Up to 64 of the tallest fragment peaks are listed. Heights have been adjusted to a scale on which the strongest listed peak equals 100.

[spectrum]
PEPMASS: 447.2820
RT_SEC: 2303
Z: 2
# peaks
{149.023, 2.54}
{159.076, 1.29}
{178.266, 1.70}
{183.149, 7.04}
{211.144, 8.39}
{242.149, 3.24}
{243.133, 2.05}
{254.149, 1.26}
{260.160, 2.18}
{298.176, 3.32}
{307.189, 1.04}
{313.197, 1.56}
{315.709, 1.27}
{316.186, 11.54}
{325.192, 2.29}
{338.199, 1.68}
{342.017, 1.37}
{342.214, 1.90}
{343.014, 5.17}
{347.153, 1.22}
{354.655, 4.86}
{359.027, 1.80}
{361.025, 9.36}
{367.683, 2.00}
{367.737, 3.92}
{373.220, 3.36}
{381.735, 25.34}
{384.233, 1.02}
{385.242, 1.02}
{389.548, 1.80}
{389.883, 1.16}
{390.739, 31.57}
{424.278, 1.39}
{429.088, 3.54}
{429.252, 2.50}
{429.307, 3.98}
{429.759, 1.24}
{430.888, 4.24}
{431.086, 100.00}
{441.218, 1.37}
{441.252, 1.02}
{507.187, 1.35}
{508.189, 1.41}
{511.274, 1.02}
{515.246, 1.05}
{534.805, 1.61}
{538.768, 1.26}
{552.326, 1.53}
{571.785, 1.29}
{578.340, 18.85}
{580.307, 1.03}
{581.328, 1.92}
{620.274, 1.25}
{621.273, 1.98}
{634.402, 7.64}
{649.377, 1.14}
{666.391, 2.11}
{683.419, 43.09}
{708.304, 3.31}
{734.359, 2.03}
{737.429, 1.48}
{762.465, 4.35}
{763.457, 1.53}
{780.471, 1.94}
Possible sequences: {"LPPRAVQI": "95%"}
Modified residues: none | Bond coverage: 4 of 7 | Source protein: ER degradation-enhancing alpha-mannosidase-like protein 3 (EDEM3, Q9BZQ6) | Position in protein: 645-652 | Taxon: Homo sapiens | Neutral mass: 892.549 Da | Residues the ladder does not order: P3-V6
Fragment ions: [(260.16, "y2"), (683.42, "y6"), (342.21, "y6(2+)"), (780.47, "y7"), (390.74, "y7(2+)"), (211.14, "b2"), (634.40, "b6"), (762.47, "b7"), (381.74, "b7(2+)"), (242.15, "y2-H2O"), (243.13, "y2-NH3"), (666.39, "y6-NH3"), (373.22, "b7-NH3(2+)"), (183.15, "a2"), (552.33, "internal PRAVQ"), (649.38, "internal PPRAVQ")]

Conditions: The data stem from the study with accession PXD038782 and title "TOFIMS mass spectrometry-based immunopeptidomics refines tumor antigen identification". Origin (species): Homo sapiens. Experimental condition: extract: HLA ligand immunoaffinity purification; method: Orbitrap Fusion Lumos DDA. No protease digestion was performed before the peptides were measured. For these spectra the fragmentation method was CID.